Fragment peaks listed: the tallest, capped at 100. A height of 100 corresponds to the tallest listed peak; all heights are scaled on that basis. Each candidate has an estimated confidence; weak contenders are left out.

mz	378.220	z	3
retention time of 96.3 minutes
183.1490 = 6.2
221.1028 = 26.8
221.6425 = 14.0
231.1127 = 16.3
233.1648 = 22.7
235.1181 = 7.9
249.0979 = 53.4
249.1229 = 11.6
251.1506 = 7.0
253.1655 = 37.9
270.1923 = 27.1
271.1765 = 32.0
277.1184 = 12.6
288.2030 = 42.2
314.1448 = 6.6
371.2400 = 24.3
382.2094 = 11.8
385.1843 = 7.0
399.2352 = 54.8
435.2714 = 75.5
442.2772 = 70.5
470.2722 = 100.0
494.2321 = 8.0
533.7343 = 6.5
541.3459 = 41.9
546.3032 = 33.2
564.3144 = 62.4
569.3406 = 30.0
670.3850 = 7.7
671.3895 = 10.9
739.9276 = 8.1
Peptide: IREAVEFIR, probability 99%
Monoisotopic mass: 1131.6400 Da; Matched intensity: 76%; Bonds covered: 6 of 8; Neutral mass: 1131.638 Da
Fragment matches:
y2 288.2030
y3 435.2714
y4 564.3144
b2 270.1923
b3 399.2352
b4 470.2722
b5 569.3406
y2-17 271.1765
y4-18 546.3032
b2-17 253.1655
b3-17 382.2094
a3 371.2400
a4 442.2772
a5 541.3459
internal EF-28 249.1229
internal EF 277.1184

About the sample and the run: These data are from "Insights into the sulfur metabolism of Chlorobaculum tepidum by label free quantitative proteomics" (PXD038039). Organism of origin: Chlorobaculum tepidum TLS. The digesting enzyme was trypsin. The fragmentation method was HCD.